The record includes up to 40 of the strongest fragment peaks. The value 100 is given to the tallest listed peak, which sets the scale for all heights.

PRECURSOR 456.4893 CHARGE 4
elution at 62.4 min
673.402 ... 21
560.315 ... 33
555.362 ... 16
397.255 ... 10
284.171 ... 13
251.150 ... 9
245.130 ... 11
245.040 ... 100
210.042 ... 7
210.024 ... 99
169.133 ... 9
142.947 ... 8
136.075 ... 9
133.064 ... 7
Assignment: SPDKEFFDAILYLHK 90%
Chemical formula: C87H127N19O24 | Calculated monoisotopic mass: 1821.9301 Da | Precursor mass error: -1.1 ppm | Bonds covered: 4 of 14 | Species: Saccharomyces cerevisiae | Residues the ladder does not order: S1-I10, H14-K15
Assignments: imm(Y) 136.075, y2+ 284.171, y3+ 397.255, y4+ 560.315, y5+ 673.402

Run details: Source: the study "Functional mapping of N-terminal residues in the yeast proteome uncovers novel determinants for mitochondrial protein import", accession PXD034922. Organism(s): Saccharomyces cerevisiae. Experimental condition: strain: BY4741; material: cells; genotype: NAT3-protein A tagged; treatment: bait Nat3p (NatB); extract: IgG affinity purification of translating ribosomes (sel-TRAP). Proteins were cut into peptides with trypsin. Instrument and fragmentation method: Q Exactive, HCD.